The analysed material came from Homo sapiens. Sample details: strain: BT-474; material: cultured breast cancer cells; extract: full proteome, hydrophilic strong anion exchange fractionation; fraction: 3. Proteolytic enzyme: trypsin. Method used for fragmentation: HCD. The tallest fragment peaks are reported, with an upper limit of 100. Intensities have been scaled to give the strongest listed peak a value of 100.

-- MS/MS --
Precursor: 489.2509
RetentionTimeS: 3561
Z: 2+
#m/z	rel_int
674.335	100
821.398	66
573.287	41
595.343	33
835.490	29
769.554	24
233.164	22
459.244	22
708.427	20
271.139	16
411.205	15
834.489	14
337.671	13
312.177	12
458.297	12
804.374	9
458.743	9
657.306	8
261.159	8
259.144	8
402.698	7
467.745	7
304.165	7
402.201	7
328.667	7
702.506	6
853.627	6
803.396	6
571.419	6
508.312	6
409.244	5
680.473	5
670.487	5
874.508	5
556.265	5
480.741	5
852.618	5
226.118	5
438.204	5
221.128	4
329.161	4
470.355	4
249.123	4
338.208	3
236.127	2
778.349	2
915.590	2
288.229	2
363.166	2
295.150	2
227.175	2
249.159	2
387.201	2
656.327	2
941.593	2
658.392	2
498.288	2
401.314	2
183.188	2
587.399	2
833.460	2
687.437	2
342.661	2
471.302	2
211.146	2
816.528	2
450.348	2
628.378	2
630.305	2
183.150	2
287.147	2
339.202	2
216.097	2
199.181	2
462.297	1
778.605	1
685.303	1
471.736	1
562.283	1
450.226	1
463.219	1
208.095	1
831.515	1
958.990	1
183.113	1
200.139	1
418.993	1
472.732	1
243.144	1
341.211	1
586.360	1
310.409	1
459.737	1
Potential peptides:
  (carb)-LFTNFHR (about even)
  (carb)-IFTNFHR (about even)
Measured neutral mass: 976.487 Da
Ion assignments (first sequence): 216.097 = internal TN | 221.128 = internal FT-28 | 249.123 = internal FT | 287.147 = y(4)(2+) | 295.150 = y(2)-17 | 304.165 = b(2) | 312.177 = y(2) | 328.667 = y(5)-18(2+) | 329.161 = y(5)-17(2+) | 337.671 = y(5)(2+) | 363.166 = internal FTN | 387.201 = b(3)-18 | 411.205 = y(6)(2+) | 459.244 = y(3) | 480.741 = precursor-17(2+) | 556.265 = y(4)-17 | 573.287 = y(4) | 656.327 = y(5)-18 | 657.306 = y(5)-17 | 674.335 = y(5) | 804.374 = y(6)-17 | 821.398 = y(6)